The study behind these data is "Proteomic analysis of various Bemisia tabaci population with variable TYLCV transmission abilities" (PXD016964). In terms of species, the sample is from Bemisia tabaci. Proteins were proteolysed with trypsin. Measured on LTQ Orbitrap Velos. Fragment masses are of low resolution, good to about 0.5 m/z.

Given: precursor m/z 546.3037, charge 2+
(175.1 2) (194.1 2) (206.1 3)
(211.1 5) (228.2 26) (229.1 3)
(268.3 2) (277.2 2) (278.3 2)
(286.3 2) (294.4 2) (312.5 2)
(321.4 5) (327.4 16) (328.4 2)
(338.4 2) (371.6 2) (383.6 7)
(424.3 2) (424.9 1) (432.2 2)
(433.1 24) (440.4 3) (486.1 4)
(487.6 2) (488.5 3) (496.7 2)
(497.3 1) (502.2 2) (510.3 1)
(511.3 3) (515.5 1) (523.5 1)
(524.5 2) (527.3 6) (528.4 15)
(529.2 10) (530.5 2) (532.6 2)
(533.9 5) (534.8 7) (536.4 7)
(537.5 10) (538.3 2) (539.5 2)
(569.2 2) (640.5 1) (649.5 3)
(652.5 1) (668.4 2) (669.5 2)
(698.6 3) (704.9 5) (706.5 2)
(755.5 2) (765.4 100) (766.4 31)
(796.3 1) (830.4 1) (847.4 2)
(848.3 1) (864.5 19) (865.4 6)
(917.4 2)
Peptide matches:
  VQVPVEQHR	99%
Elemental formula: C47H78N16O14 | Precursor error: +4.1 ppm | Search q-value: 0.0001 | Organism: Bemisia tabaci | Order not fixed by the main ion series: E6-H8
Explained peaks:
(175.1 2) [y1] (194.1 2) [?] (206.1 3) [?]
(211.1 5) [b2-NH3] (228.2 26) [b2] (229.1 3) [?]
(268.3 2) [?] (277.2 2) [?] (278.3 2) [?]
(286.3 2) [?] (294.4 2) [?] (312.5 2) [?]
(321.4 5) [?] (327.4 16) [?] (328.4 2) [?]
(338.4 2) [?] (371.6 2) [?] (383.6 7) [?]
(424.3 2) [b4] (424.9 1) [?] (432.2 2) [?]
(433.1 24) [y7++] (440.4 3) [?] (486.1 4) [?]
(487.6 2) [?] (488.5 3) [?] (496.7 2) [y8++]
(497.3 1) [?] (502.2 2) [?] (510.3 1) [?]
(511.3 3) [?] (515.5 1) [?] (523.5 1) [?]
(524.5 2) [?] (527.3 6) [?] (528.4 15) [?]
(529.2 10) [?] (530.5 2) [?] (532.6 2) [?]
(533.9 5) [?] (534.8 7) [?] (536.4 7) [?]
(537.5 10) [precursor-H2O++] (538.3 2) [?] (539.5 2) [?]
(569.2 2) [y4] (640.5 1) [?] (649.5 3) [?]
(652.5 1) [?] (668.4 2) [?] (669.5 2) [?]
(698.6 3) [?] (704.9 5) [?] (706.5 2) [?]
(755.5 2) [?] (765.4 100) [y6] (766.4 31) [y6 M+1]
(796.3 1) [?] (830.4 1) [?] (847.4 2) [?]
(848.3 1) [?] (864.5 19) [y7] (865.4 6) [y7 M+1]
(917.4 2) [?]